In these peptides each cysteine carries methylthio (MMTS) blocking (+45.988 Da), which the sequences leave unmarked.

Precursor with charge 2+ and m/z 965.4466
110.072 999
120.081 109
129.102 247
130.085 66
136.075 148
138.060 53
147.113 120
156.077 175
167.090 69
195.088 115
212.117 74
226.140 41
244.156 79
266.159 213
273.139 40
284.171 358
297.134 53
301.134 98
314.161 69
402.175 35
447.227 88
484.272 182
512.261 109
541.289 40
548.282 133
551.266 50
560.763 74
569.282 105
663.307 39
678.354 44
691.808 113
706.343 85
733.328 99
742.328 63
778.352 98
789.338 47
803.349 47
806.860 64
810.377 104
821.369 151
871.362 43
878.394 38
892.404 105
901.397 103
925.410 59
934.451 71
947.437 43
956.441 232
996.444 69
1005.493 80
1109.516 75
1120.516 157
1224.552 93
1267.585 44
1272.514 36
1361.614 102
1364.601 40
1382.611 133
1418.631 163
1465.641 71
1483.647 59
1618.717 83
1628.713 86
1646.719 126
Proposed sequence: FGLGHGHDLADFDTYHK
Confidence: 99%
Elemental formula: C88H120N24O26; Error: -1.0 ppm; Matched intensity: 79%; Backbone bonds with an ion: 14 of 16; Species: Campylobacter jejuni; Measured neutral mass: 1928.879 Da; Order not fixed by the main ion series: F1-L3
Interpreted peaks: 147.113 y(1) +K, 284.171 y(2) +H, 548.282 y(4) +TY, 663.307 y(5) +D, 810.377 y(6) +F, 925.410 y(7) +D, 996.444 y(8) +A, 1109.516 y(9) +L, 1224.552 y(10) +D, 1361.614 y(11) +H, 1418.631 y(12) +G, 778.352 y(13)^2+ +H, 806.860 y(14)^2+ +G, 512.261 b(5), 569.282 b(6) +G, 706.343 b(7) +H, 821.369 b(8) +D, 934.451 b(9) +L, 1005.493 b(10) +A, 1120.516 b(11) +D, 560.763 b(11)^2+, 1267.585 b(12) +F, 1382.611 b(13) +D, 691.808 b(13)^2+, 1483.647 b(14) +T, 742.328 b(14)^2+, 1646.719 b(15) +Y, 129.102 y(1)-H2O, 130.085 y(1)-NH3, 266.159 y(2)-H2O, 551.266 b(6)-H2O, 803.349 b(8)-H2O, 1364.601 b(13)-H2O, 1465.641 b(14)-H2O, 733.328 b(14)-H2O^2+, 1628.713 b(15)-H2O, 541.289 a(6), 1618.717 a(15), 956.441 precursor-H2O^2+, 195.088 int(GH), 402.175 int(TYH), 110.072 imm H, 120.081 imm F, 136.075 imm Y

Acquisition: Derived from Campylobacter jejuni subsp. jejuni 81116. Recorded for this sample: strain: 81116; genome: CP000814; material: cells; extract: periplasmic proteins (osmotic shock, TCA precipitation); medium: BHI with 5% fetal bovine serum; time: 16-18 h; setting: microaerobic, 37 °C. Protein digestion was performed with trypsin. The experiment used Q Exactive as its mass spectrometer.